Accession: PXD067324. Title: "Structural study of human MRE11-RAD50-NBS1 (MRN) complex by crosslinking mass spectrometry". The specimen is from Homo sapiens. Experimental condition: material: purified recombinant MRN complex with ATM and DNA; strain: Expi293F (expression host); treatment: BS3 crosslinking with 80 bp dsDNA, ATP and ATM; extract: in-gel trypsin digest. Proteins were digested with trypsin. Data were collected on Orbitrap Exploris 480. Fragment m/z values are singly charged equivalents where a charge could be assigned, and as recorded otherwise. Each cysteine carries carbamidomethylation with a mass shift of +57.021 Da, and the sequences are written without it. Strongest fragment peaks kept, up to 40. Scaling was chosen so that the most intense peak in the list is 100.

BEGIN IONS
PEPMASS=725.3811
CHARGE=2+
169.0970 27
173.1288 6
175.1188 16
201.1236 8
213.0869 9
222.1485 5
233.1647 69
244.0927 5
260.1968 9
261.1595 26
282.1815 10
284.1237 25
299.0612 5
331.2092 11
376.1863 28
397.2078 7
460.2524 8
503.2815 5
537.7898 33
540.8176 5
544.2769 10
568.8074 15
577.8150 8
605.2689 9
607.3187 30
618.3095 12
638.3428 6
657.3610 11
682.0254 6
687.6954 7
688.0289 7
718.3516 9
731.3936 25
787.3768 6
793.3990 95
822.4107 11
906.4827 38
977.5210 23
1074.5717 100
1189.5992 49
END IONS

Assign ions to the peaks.
169.10 is internal PA | 175.12 is y1 | 213.09 is internal DP | 233.16 is a2 | 261.16 is b2 | 282.18 is internal PAI | 284.12 is internal DPA | 331.21 is y2 | 376.19 is b3 | 397.21 is internal LDPA | 460.25 is y3 | 537.79 is y8(2+) | 544.28 is b5 | 607.32 is y4 | 657.36 is b6 | 793.40 is y5 | 906.48 is y6 | 977.52 is y7 | 1074.57 is y8 | 1189.60 is y9

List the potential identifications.
#1 FLDPAIWFEK[Formyl]R, 0.90

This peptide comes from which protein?
Serine-protein kinase ATM (ATM, Q13315), residues 2839 to 2849.